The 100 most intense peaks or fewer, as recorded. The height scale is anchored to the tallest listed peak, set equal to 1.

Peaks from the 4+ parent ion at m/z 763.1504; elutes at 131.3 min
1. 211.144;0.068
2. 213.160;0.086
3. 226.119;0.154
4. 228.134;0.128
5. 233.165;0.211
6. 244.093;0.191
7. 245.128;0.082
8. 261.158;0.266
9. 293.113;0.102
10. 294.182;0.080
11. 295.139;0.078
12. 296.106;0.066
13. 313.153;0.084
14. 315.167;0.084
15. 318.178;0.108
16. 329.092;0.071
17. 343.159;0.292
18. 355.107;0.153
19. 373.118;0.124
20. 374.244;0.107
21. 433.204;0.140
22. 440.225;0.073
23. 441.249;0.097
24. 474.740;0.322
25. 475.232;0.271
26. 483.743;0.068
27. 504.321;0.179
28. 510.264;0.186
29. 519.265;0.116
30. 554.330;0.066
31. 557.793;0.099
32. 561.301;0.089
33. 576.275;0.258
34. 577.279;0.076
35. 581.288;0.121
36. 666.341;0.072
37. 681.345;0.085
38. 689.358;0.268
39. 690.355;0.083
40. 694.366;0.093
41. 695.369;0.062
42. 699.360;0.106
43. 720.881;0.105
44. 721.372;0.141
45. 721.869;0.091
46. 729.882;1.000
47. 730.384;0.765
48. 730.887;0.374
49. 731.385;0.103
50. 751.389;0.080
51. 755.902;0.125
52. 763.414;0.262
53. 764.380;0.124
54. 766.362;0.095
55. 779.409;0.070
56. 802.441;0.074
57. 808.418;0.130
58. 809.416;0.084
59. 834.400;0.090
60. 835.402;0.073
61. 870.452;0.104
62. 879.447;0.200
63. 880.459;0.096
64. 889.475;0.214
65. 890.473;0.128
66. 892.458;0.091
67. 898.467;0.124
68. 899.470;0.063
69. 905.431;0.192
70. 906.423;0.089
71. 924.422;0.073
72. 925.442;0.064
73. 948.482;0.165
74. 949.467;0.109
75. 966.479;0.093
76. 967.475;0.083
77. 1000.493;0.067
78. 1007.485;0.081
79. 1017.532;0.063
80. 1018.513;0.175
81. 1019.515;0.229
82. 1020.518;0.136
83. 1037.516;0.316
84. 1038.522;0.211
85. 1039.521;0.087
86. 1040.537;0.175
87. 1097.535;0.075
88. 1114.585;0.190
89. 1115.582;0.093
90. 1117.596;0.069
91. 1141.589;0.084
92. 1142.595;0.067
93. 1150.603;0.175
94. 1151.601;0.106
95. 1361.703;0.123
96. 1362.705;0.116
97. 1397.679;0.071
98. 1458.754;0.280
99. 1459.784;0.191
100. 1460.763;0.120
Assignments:
internal LV	213.160
internal VQ	228.134
internal QD	244.093
internal PF	245.128
y(2)	261.158
internal VPP	294.182
y(3)	318.178
internal VQD	343.159
y(4)	433.204
b(10) 2+	440.225
internal VPPF	441.249
b(11)-H2O 2+	474.740
b(11) 2+	483.743
b(12)-H2O 2+	510.264
b(12) 2+	519.265
internal PPFVI	554.330
y(5)	561.301
b(6)	581.288
y(13) 2+	681.345
b(15) 2+	689.358
b(7)	694.366
b(7) M+1	695.369
y(14)-H2O 2+	720.881
y(14)-NH3 2+	721.372
y(14)-NH3 2+ M+1	721.869
y(14) 2+	729.882
y(14) 2+ M+1	730.384
y(14) 2+ M+2	730.887
y(14) 2+ M+3	731.385
b(8)	751.389
y(15) 2+	779.409
b(9)	808.418
b(9) M+1	809.416
y(8)	834.400
y(8) M+1	835.402
b(10)	879.447
y(17)-NH3 2+	892.458
y(9)	905.431
b(11)-H2O	948.482
b(11)	966.479
b(11) M+1	967.475
y(10)-H2O	1000.493
y(10)	1018.513
b(12)-H2O	1019.515
b(12)-H2O M+1	1020.518
b(12)	1037.516
b(12) M+1	1038.522
b(12) M+2	1039.521
y(11)	1117.596
y(23)-NH3 2+	1141.589
b(13)	1150.603
b(13) M+1	1151.601
y(13)	1361.703
y(13) M+1	1362.705
y(14)	1458.754
Likeliest peptide: IGAHAMLGGASALVQDVPPFVIAASDKN[+0.9840]GNK
Estimated probability: 95%
Modifications: deamidation on N28 | Elemental formula: C134H217N37O42S | Mass error: +0.7 ppm | Intensity explained: 63% | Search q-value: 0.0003 | Source protein: Acyl-[acyl-carrier-protein]--UDP-N-acetylglucosamine O-acyltransferase (lpxA, Q1LNE6) | Protein positions: 161-191

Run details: The sample was sourced from Cupriavidus metallidurans CH34. Sample details: medium: Tris-buffered mineral salt medium with sodium gluconate. The protease here was trypsin. Mass spectrometer Orbitrap Exploris 480, fragmentation HCD.